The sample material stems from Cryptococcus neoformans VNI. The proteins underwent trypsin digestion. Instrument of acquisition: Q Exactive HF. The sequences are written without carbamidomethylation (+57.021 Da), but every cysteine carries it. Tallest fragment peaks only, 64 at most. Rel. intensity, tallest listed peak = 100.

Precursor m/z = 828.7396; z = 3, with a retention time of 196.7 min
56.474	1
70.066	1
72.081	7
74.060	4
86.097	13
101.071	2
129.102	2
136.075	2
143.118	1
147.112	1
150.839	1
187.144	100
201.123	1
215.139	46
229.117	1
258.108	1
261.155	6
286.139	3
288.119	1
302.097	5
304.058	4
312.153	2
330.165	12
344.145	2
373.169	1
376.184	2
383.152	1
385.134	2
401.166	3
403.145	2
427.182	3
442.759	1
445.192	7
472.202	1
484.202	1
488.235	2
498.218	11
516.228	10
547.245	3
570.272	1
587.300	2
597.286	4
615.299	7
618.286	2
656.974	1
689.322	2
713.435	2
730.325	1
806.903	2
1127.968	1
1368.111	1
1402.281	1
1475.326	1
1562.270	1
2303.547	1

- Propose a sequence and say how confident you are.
  - TLDDAVDAAVEAGLHFAVAAGNDNK, probability 0.99

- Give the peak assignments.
  y1 147.112
y1²⁺ 74.060
y2 261.155
y3 376.184
y5 547.245
y6 618.286
y7 689.322
y16²⁺ 806.903
b2 215.139
b3 330.165
b4 445.192
b5 516.228
b6 615.299
b7 730.325
y1-H2O 129.102
b3-H2O 312.153
b4-H2O 427.182
b5-H2O 498.218
b6-H2O 597.286
a2 187.144
a5 488.235
a6 587.300
internal LD-CO 201.123
internal LD 229.117
internal DAA 258.108
internal DAV 286.139
internal DDA 302.097
internal LDD 344.145
internal DDAV 401.166
immonium V 72.081
immonium L/I 86.097